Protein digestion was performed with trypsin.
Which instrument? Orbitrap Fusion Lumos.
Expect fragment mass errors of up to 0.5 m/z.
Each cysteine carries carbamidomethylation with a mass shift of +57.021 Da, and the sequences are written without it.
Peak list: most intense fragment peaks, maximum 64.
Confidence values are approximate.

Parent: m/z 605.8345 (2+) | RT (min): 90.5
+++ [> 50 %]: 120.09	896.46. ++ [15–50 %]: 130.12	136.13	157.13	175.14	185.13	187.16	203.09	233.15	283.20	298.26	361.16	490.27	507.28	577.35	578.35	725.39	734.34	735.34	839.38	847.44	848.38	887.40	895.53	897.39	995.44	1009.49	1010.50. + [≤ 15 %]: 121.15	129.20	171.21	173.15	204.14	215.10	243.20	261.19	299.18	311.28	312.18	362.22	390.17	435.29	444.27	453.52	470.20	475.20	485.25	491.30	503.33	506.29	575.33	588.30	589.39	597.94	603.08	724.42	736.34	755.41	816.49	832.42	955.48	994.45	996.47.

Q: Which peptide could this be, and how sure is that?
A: TTIGNFAALFR (almost certain)

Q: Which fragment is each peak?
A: 120.09 [imm. F], 157.13 [y1-H2O], 175.14 [y1 or a2], 185.13 [b2-H2O], 203.09 [b2], 298.26 [b3-H2O], 435.29 [y3], 470.20 [b5-NH3], 506.29 [y4], 577.35 [y5], 724.42 [y6], 895.53 [y8]

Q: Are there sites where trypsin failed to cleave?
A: Zero missed sites.

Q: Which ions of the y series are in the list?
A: y3, y4, y5, y6 and y8.